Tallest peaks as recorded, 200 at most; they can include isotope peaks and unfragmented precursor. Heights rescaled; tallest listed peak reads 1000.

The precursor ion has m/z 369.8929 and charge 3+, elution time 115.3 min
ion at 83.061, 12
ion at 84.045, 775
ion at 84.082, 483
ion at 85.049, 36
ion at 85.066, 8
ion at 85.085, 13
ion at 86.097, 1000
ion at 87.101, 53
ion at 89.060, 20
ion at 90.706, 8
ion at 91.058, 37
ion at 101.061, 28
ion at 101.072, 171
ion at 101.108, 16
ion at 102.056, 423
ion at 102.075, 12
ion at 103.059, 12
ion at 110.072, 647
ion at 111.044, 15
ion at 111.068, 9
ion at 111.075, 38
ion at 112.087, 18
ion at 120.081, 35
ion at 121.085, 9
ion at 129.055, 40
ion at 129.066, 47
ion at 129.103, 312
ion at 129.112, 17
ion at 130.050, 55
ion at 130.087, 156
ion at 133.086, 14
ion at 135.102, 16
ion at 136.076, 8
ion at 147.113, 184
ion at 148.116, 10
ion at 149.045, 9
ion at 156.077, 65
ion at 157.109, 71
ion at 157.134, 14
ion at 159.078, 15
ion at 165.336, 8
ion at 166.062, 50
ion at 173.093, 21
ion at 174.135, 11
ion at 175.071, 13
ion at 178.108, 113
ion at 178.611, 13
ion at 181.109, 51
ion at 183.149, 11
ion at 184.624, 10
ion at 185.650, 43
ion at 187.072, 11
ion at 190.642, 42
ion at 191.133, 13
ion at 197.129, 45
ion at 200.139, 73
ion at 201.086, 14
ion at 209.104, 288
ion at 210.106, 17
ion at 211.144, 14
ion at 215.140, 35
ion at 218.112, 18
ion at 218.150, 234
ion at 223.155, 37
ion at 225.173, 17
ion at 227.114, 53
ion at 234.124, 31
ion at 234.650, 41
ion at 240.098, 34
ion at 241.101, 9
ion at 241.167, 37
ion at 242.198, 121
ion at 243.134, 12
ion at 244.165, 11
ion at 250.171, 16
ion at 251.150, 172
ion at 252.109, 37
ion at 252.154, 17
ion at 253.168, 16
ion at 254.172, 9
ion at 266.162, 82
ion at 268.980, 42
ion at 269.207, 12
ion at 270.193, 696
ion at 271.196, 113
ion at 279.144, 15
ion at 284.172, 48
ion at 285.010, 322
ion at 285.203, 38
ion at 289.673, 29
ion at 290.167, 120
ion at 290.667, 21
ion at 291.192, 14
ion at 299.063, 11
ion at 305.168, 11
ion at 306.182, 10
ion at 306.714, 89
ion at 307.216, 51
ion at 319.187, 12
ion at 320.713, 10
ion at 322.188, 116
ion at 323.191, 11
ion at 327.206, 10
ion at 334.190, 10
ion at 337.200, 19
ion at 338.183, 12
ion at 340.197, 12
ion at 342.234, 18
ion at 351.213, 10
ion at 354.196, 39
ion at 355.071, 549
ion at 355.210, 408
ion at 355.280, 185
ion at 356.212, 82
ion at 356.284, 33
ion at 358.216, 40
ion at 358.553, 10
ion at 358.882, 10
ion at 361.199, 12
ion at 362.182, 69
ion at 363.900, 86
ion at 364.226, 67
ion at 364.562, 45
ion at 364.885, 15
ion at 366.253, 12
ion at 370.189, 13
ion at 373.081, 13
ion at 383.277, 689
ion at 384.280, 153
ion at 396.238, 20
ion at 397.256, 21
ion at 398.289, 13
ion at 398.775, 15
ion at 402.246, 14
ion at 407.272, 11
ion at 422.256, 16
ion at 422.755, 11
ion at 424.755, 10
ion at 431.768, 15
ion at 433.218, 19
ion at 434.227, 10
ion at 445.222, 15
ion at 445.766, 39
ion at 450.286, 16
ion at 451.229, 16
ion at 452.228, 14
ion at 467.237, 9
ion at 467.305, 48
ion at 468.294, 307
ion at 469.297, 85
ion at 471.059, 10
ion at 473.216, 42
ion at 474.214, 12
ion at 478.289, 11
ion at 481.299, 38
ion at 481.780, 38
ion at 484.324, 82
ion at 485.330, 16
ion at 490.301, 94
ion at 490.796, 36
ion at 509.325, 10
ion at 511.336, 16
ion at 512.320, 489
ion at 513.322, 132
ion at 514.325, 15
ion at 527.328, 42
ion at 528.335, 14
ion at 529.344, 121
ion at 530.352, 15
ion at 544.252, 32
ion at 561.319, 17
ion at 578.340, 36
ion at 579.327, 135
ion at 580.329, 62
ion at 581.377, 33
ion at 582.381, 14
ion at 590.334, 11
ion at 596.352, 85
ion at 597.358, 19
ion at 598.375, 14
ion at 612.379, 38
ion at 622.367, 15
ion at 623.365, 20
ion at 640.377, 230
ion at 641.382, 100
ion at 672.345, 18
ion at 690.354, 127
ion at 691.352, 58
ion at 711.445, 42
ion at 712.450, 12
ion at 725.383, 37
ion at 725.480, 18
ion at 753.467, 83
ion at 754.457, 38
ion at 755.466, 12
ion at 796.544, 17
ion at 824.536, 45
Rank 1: RLLEQIHAK (near certain)
Modifications: none
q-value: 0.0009
Neutral mass: 1106.657 Da
Order not shown by the fragments: R1-L2
Assignments:
m/z 84.045: imm. E-H2O
m/z 84.082: imm. K-NH3
m/z 85.049: imm. E-H2O M+1
m/z 85.085: imm. K-NH3 M+1
m/z 86.097: imm. L/I
m/z 87.101: imm. L/I M+1
m/z 101.072: imm. Q
m/z 101.108: imm. K
m/z 102.056: imm. E
m/z 102.075: imm. Q M+1
m/z 103.059: imm. E M+1
m/z 110.072: imm. H
m/z 111.075: imm. H M+1
m/z 112.087: imm. R-NH3
m/z 129.103: y1-H2O
m/z 129.112: a1
m/z 130.087: y1-NH3
m/z 147.113: y1
m/z 148.116: y1 M+1
m/z 178.108: y3²⁺
m/z 178.611: y3²⁺ M+1
m/z 181.109: HA-CO internal
m/z 200.139: y2-H2O
m/z 209.104: HA internal
m/z 210.106: HA internal M+1
m/z 215.140: LE-CO internal
m/z 218.150: y2
m/z 223.155: IH-CO internal
m/z 234.650: y4²⁺
m/z 242.198: a2
m/z 243.134: LE internal
m/z 251.150: IH internal
m/z 252.154: IH internal M+1
m/z 253.168: b2-NH3
m/z 270.193: b2
m/z 271.196: b2 M+1
m/z 290.167: y5-NH3²⁺
m/z 290.667: y5-NH3²⁺ M+1
m/z 322.188: IHA internal
m/z 323.191: IHA internal M+1
m/z 337.200: y3-H2O
m/z 338.183: y3-NH3
m/z 354.196: y6-H2O²⁺
m/z 355.210: y3
m/z 355.280: a3
m/z 356.212: y3 M+1
m/z 356.284: a3 M+1
m/z 366.253: b3-NH3
m/z 383.277: b3
m/z 384.280: b3 M+1
m/z 445.766: b7²⁺
m/z 450.286: y4-H2O
m/z 468.294: y4
m/z 469.297: y4 M+1
m/z 484.324: a4
m/z 485.330: a4 M+1
m/z 512.320: b4
m/z 513.322: b4 M+1
m/z 514.325: b4 M+2
m/z 579.327: y5-NH3
m/z 580.329: y5-NH3 M+1
m/z 596.352: y5
m/z 597.358: y5 M+1
m/z 612.379: a5
m/z 622.367: b5-H2O
m/z 640.377: b5
m/z 641.382: b5 M+1
m/z 753.467: b6

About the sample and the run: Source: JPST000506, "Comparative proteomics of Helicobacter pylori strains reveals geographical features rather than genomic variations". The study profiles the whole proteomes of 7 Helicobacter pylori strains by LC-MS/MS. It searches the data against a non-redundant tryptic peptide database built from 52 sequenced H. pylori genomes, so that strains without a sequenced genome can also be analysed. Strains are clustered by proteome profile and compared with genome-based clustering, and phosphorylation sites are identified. Sample details: organism: Helicobacter pylori. Cleavage enzyme: trypsin.